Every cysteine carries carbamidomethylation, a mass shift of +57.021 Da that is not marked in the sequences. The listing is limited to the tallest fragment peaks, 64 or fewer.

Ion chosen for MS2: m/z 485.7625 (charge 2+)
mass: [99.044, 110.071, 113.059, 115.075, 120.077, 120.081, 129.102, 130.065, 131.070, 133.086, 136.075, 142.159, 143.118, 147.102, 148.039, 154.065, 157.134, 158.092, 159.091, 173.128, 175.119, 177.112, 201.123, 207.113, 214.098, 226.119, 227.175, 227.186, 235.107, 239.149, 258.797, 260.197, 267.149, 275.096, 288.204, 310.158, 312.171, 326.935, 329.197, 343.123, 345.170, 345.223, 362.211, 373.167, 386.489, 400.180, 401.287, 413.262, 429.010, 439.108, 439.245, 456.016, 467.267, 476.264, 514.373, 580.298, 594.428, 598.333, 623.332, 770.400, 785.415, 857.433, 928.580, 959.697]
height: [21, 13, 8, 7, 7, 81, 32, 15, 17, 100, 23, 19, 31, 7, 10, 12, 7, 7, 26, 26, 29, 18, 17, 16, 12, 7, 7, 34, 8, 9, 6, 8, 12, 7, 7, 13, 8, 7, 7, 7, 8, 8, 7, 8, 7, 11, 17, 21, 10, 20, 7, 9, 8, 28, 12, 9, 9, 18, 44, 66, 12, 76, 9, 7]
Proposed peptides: {"ISFFMGLR": "99%"}
Chemical formula: C46H71N11O10S
Calculated mass: 969.5106 Da
Precursor error: -0.2 ppm
Bonds covered: 7 of 7
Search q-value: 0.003
From protein: BcDNA.GH02220 (OXA1L, Q9Y171)
Neutral mass: 969.510 Da
Stretches of unproven order: none
Ions assigned: immonium F 120.08 | y1-17 158.09 | a2 173.13 | y1 175.12 | b2 201.12 | y2 288.20 | y5^2 312.17 | y3 345.22 | y4 476.26 | y5 623.33 | y6 770.40 | y7 857.43

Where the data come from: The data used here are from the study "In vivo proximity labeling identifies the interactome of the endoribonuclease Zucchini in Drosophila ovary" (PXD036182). In terms of species, the sample is from Drosophila melanogaster. Ovaries lysed in SDS, acetone precipitated, urea denatured, reduced, alkylated, trypsin digested; biotinylated peptides enriched on streptavidin beads and eluted with acetonitrile/TFA; label-free LC-MS/MS on Orbitrap Eclipse. Sample conditions: material: ovary; extract: streptavidin-enriched biotinylated peptides. Protein digestion was performed with trypsin. Fragmentation was carried out by HCD, with Orbitrap Eclipse as the instrument.